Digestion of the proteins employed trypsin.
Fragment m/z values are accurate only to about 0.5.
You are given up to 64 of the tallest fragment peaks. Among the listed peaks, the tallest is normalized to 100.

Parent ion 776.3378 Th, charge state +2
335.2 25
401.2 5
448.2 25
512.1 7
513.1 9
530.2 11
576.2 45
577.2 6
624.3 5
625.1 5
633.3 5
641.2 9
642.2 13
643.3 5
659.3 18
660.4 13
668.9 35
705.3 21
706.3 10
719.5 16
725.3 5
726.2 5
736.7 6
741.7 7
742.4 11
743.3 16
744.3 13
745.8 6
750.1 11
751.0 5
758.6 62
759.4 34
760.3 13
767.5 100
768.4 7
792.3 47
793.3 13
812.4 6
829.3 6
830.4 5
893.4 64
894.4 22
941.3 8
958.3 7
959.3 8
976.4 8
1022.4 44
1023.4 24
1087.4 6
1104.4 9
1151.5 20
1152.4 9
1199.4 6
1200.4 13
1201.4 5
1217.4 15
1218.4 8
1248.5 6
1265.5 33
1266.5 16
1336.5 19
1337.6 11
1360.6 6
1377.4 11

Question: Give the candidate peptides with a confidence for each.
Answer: {"NTANEETSEQLC[Carbamidomethyl]R": 0.99}

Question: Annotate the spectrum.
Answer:
mz,ion
335.2,y2
448.2,y3
576.2,y4
705.3,y5
792.3,y6
893.4,y7
1022.4,y8
1151.5,y9
1265.5,y10
633.3,y10++
1336.5,y11
668.9,y11++
719.5,y12++
401.2,b4
530.2,b5
659.3,b6
760.3,b7
976.4,b9
1104.4,b10
1217.4,b11
1377.4,b12
1248.5,y10-NH3
624.3,y10-H2O++
512.1,b5-H2O
513.1,b5-NH3
641.2,b6-H2O
642.2,b6-NH3
743.3,b7-NH3
829.3,b8-H2O
958.3,b9-H2O
959.3,b9-NH3
1087.4,b10-NH3
1199.4,b11-H2O
1200.4,b11-NH3
1360.6,b12-NH3
767.5,precursor-H2O++
577.2,y4 M+1
643.3,b6-NH3 M+1
706.3,y5 M+1
793.3,y6 M+1
894.4,y7 M+1
1023.4,y8 M+1
1152.4,y9 M+1
1201.4,b11-NH3 M+1
1218.4,b11 M+1
1266.5,y10 M+1
1337.6,y11 M+1

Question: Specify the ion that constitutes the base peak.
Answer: That's precursor-H2O++ at m/z 767.5, in other words the whole peptide after loss of water.

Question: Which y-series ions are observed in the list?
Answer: y2, y3, y4, y5, y6, y7, y8, y9, y10, y11 and y12.

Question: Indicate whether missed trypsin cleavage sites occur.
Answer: The peptide contains none.

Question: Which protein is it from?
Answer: Receptor protein-tyrosine kinase (A0A8W8I5B9), residues 1006 to 1018 (not unique: other genes encoding it, 3).